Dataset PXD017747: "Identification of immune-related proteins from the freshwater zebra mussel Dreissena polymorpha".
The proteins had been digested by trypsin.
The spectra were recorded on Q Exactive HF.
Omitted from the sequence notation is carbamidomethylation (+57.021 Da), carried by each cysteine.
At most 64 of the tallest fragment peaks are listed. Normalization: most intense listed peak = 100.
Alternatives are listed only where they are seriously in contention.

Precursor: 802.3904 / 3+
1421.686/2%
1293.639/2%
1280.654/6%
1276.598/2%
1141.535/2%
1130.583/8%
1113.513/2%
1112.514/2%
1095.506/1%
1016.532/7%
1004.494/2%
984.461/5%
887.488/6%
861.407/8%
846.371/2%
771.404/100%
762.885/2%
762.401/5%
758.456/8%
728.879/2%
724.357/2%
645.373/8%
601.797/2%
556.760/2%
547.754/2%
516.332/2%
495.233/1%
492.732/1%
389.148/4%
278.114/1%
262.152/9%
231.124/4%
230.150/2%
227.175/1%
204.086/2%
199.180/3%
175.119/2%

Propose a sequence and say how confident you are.
TKHTQQMEQYNEELENVRK, probability 99%

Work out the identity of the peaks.
230.15 [b2]; 389.15 [QME internal]; 492.73 [b8^2]; 495.23 [HTQQ internal]; 516.33 [y4]; 547.75 [b9-H2O^2]; 556.76 [b9^2]; 645.37 [y5]; 758.46 [y6]; 887.49 [y7]; 984.46 [b8]; 1016.53 [y8]; 1095.51 [b9-NH3]; 1112.51 [b9]; 1113.51 [b9 isotope]; 1130.58 [y9]; 1276.60 [y10-NH3]; 1293.64 [y10]; 1421.69 [y11]

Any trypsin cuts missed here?
Yes, 2: after K2 and R18.